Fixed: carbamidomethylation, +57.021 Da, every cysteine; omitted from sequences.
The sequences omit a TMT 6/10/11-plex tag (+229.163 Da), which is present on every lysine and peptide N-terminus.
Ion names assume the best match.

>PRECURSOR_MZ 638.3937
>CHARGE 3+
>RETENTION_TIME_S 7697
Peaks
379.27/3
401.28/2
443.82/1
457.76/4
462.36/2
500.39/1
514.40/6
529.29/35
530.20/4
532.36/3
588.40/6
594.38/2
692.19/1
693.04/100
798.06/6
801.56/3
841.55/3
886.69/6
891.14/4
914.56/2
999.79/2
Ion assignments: y5 = 529.29 | y6 +K = 886.69 | y7 +I = 999.79 | b6 = 801.56 | b7 +L = 914.56 | b7++ = 457.76 | b8++ +I = 514.40 | b9++ +K = 693.04 | b11++ +PI = 798.06 | b12++ +S = 841.55 | b13++ +V = 891.14 | y5 13C = 530.20
Top candidate: MLAAQGLIKPISVN 0.99
Mods: only the fixed ones; Theoretical neutral mass: 1912.1585 Da; Error: +0.4 ppm; Explained intensity: 89%; Source protein: 40S ribosomal protein S25 (PAPYR_1812, A0ABQ8UUD8); Location: 77-90; Peptide ends: one end was not made by the enzyme; Order not fixed by the main ion series: M1-G6, P10-I11

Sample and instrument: The sample material stems from Paratrimastix pyriformis. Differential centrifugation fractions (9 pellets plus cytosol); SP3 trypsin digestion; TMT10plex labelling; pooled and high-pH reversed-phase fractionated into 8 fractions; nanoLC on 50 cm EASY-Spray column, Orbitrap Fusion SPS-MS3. Recorded for this sample: material: cells; tmt channels: differential centrifugation subcellular fractions (LOPIT). Peptides were produced with trypsin as the protease. The peptide ions were fragmented by CID; the mass spectrometer was Orbitrap Fusion. Low-resolution MS/MS; allow 0.5 m/z on fragment masses.